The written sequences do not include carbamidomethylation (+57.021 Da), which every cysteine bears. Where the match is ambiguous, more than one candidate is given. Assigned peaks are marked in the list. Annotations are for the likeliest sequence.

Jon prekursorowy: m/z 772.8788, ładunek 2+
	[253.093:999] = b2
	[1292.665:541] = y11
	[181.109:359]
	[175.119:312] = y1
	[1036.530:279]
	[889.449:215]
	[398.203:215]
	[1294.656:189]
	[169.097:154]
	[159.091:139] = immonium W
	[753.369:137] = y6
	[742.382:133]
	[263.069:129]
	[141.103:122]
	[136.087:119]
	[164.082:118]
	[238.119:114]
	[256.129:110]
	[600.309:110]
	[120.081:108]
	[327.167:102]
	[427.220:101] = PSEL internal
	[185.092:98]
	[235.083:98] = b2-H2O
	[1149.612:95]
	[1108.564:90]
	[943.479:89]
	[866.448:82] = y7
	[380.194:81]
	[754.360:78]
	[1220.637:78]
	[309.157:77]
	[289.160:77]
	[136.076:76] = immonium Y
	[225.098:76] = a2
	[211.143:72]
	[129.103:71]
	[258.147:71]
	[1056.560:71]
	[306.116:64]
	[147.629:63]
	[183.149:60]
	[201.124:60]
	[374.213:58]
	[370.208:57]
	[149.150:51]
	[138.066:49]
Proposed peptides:
1) HDPSELISAAWYR [90%]
Precursor error: +0.7 ppm
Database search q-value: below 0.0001
Organism: Proteus mirabilis
Measured neutral mass: 1543.743 Da
Residues the ladder does not order: H1-D2, P3-L6, S8-Y12

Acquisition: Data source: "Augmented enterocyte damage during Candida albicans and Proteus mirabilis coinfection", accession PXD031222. The study's record names Candida albicans and Proteus mirabilis HI4320. Recorded for this sample: strain: HI4320; medium: KBM cell culture medium; treatment: none (unconditioned medium); time: 5 h. Enzyme: trypsin. Recorded on Q Exactive HF.